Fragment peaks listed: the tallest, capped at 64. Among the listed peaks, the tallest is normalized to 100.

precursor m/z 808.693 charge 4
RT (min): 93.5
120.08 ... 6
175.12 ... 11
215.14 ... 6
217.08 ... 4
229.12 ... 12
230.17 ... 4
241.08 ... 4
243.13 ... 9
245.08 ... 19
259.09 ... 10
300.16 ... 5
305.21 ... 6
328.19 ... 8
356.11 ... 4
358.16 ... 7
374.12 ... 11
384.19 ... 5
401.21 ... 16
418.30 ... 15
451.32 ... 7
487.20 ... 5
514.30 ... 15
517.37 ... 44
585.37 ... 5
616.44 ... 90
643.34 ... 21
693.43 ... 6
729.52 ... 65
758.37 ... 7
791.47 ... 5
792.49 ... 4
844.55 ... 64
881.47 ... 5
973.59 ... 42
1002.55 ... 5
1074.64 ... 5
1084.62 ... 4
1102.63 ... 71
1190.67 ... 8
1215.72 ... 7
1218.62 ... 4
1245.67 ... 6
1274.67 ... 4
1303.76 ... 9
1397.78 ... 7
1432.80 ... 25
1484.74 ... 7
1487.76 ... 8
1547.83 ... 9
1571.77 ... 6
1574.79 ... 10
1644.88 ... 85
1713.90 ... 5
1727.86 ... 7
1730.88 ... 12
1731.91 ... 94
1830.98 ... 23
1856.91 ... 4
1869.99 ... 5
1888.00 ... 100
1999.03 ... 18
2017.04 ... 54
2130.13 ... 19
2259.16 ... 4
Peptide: (tmtpro)-LVVLDEELEGVSPDELK(tmtpro)DELPER, high
PTMs: a TMTpro tag on the N-terminus and a TMTpro tag on K17; Calculated monoisotopic mass: 3230.7419 Da; Matched intensity: 90%; Cleavages seen: 21 of 22; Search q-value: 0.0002; From protein: Glia maturation factor beta (Gmfb, Q63228); Precursor neutral mass: 3230.743 Da; Order not fixed by the main ion series: P21-E22
Annotation: 175.12 y1, 401.21 y3, 514.30 y4, 643.34 y5, 758.37 y6, 1190.67 y7, 1303.76 y8, 1432.80 y9, 1547.83 y10, 1644.88 y11, 1731.91 y12, 1830.98 y13, 1888.00 y14, 2017.04 y15, 2130.13 y16, 2259.16 y17, 418.30 b1, 517.37 b2, 616.44 b3, 729.52 b4, 844.55 b5, 973.59 b6, 1102.63 b7, 1215.72 b8, 384.19 y3-NH3, 1713.90 y12-H2O, 1869.99 y14-H2O, 1999.03 y15-H2O, 1084.62 b7-H2O, 1074.64 a7, 215.14 EL-CO internal, 217.08 DE-CO internal, 229.12 LD internal, 241.08 EE-H2O internal, 243.13 EL internal, 245.08 DE internal, 259.09 EE internal, 300.16 LEG internal, 328.19 VLD internal, 356.11 DEE-H2O internal, 358.16 LDE internal, 374.12 DEE internal, 487.20 LDEE internal, 1002.55 PDELK(tmtpro)D internal, 305.21 cleaved tag

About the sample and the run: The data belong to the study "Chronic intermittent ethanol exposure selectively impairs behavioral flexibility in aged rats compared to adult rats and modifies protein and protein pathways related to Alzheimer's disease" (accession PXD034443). The sample derives from Rattus norvegicus. Enzyme used for proteolysis: trypsin. Note that the instrument was Q Exactive HF.